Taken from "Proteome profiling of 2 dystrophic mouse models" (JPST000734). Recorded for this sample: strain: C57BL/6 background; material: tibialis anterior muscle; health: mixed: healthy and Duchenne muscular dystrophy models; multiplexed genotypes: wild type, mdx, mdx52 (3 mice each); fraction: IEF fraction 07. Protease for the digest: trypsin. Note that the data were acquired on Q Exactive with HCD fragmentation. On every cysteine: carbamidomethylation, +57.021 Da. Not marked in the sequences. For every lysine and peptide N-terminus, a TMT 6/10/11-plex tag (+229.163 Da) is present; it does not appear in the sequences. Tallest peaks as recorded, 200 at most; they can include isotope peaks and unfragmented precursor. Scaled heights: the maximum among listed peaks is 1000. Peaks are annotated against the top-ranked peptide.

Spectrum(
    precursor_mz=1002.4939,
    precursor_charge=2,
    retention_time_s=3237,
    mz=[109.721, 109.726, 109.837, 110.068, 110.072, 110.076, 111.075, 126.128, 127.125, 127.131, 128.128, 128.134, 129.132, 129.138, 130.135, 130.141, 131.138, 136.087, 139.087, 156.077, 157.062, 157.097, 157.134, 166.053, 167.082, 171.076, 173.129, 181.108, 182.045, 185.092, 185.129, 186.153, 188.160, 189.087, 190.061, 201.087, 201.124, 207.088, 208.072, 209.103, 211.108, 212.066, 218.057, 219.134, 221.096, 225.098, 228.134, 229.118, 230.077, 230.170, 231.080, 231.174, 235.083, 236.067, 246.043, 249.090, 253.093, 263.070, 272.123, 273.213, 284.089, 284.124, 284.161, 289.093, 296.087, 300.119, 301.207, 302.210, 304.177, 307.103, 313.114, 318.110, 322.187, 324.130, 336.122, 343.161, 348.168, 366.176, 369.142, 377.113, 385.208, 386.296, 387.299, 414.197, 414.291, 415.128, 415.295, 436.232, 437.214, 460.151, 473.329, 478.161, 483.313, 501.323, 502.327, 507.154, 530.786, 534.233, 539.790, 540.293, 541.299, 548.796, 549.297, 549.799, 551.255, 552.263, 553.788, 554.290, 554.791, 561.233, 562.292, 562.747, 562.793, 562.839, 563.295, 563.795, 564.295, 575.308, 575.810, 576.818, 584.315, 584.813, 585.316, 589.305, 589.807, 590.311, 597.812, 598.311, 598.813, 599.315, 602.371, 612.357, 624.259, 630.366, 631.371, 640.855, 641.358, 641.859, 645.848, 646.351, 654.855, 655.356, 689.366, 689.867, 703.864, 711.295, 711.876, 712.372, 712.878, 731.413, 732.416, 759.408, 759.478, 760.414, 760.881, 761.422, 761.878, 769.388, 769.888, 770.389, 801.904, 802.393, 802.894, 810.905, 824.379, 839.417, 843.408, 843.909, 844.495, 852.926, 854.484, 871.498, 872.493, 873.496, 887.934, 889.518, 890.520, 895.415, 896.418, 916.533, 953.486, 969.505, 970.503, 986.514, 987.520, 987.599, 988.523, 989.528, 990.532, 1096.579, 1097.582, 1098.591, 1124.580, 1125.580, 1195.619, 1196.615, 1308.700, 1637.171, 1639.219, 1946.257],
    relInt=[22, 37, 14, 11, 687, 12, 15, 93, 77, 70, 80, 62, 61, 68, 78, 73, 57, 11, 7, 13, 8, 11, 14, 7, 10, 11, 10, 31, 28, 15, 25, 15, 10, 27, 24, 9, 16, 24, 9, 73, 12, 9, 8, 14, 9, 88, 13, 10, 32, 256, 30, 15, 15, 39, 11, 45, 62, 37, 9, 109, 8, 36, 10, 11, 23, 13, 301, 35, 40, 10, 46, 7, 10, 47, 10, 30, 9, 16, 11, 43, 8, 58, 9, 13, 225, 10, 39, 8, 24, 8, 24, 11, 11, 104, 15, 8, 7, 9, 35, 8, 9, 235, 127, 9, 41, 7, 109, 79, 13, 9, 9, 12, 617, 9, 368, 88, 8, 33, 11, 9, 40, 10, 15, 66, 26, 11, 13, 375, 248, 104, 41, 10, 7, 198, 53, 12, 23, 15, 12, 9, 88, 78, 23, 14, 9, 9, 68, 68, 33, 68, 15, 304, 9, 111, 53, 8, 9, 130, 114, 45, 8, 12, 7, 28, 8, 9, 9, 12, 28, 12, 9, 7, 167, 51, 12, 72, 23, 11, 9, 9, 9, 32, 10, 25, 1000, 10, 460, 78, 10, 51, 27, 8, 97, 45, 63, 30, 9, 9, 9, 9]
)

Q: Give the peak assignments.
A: 219.134 is y2, 301.207 is b1, 414.291 is b2, 501.323 is b3, 630.366 is b4, 759.408 is b5, 872.493 is b6, 987.520 is b7, 1124.580 is b8, 562.793 is b8(2+), 1195.619 is b9, 598.311 is b9(2+), 1308.700 is b10, 654.855 is b10(2+), 711.876 is b11(2+), 769.388 is b12(2+), 201.124 is y2-H2O, 483.313 is b3-H2O, 612.357 is b4-H2O, 854.484 is b6-H2O, 969.505 is b7-H2O, 553.788 is b8-H2O(2+), 589.305 is b9-H2O(2+), 645.848 is b10-H2O(2+), 760.881 is b12-NH3(2+), 273.213 is a1, 386.296 is a2, 473.329 is a3, 602.371 is a4, 731.413 is a5, 844.495 is a6, 1096.579 is a8, 157.134 is int AL-CO, 171.076 is int TS-H2O, 181.108 is int HA-CO, 185.129 is int AL, 189.087 is int TS, 209.103 is int HA, 221.096 is int M(ox)T-CO, 225.098 is int DH-CO, 228.134 is int LN, 229.118 is int LD, 230.077 is int ND, 231.080 is int M(ox)T-H2O, 249.090 is int M(ox)T, 253.093 is int DH, 263.070 is int DM(ox), 318.110 is int M(ox)TS-H2O, 322.187 is int HAL, 324.130 is int DHA, 336.122 is int M(ox)TS, 343.161 is int LND, 366.176 is int LDH, 377.113 is int NDM(ox), 414.197 is int ALND, 436.232 is int HALN, 437.214 is int LDHA, 478.161 is int NDM(ox)T, 110.072 is immonium H, 230.170 is intact tag, 126.128 is reporter ion, 127.125 is reporter ion, 127.131 is reporter ion, 128.128 is reporter ion, 128.134 is reporter ion, 129.132 is reporter ion, 129.138 is reporter ion, 130.135 is reporter ion, 130.141 is reporter ion, 131.138 is reporter ion, 111.075 is immonium H M+1, 231.174 is intact tag M+1, 302.210 is b1 M+1, 387.299 is a2 M+1, 415.295 is b2 M+1, 502.327 is b3 M+1, 554.290 is b8-H2O(2+) M+1, 554.791 is b8-H2O(2+) M+2, 563.295 is b8(2+) M+1, 563.795 is b8(2+) M+2, 564.295 is b8(2+) M+3, 589.807 is b9-H2O(2+) M+1, 590.311 is b9-H2O(2+) M+2, 598.813 is b9(2+) M+1, 599.315 is b9(2+) M+2, 631.371 is b4 M+1, 646.351 is b10-H2O(2+) M+1, 655.356 is b10(2+) M+1, 712.372 is b11(2+) M+1, 712.878 is b11(2+) M+2, 732.416 is a5 M+1, 760.414 is b5 M+1, 761.422 is b5 M+2, 769.888 is b12(2+) M+1, 770.389 is b12(2+) M+2, 873.496 is b6 M+1, 970.503 is b7-H2O M+1, 988.523 is b7 M+1, 989.528 is b7 M+2, 990.532 is b7 M+3, 1097.582 is a8 M+1, 1098.591 is a8 M+2, 1125.580 is b8 M+1, 1196.615 is b9 M+1

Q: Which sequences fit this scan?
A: AISEELDHALNDM(ox)TSI
Estimated confidence: 99%
Other possibilities: none found

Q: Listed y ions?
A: y2.

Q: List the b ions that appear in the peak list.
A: b1, b2, b3, b4, b5, b6, b7, b8, b9, b10, b11 and b12.

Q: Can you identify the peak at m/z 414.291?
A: At m/z 414.291 the ion is b2, which denotes the first 2 residues (AI), charge 1+.